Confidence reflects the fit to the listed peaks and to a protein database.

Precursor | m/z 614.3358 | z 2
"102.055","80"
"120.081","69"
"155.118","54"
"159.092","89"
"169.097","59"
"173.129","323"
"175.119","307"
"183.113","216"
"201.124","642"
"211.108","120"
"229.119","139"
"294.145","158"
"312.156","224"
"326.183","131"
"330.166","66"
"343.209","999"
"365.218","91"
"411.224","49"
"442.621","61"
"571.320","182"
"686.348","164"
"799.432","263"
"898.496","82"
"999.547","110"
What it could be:
1. EVTVLDLDPAR	0.99
PTMs: none
Formula: C53H90N14O19
Theoretical neutral mass: 1226.6507 Da
Matched intensity: 77%
Cleavages seen: 7 of 10
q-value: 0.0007
Ion assignments:
- 343.209: y3
- 201.124: a2
- 175.119: y1
- 799.432: y7
- 312.156: b3-H2O
- 571.320: y5
- 686.348: y6
- 229.119: b2
- 326.183: y3-NH3
- 211.108: b2-H2O
- 999.547: y9
- 898.496: y8
- 102.055: a1
- 330.166: b3
- 169.097: int(PA)
- 411.224: b4-H2O

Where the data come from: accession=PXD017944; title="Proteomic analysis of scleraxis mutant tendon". This sample is of Mus musculus origin. Sample conditions: material: plantaris tendon; genotype: wild type; treatment: mechanical overload; time: 7 days overload; extract: 4 M guanidine-HCl soluble fraction. Proteins were proteolysed with trypsin. Run on Q Exactive.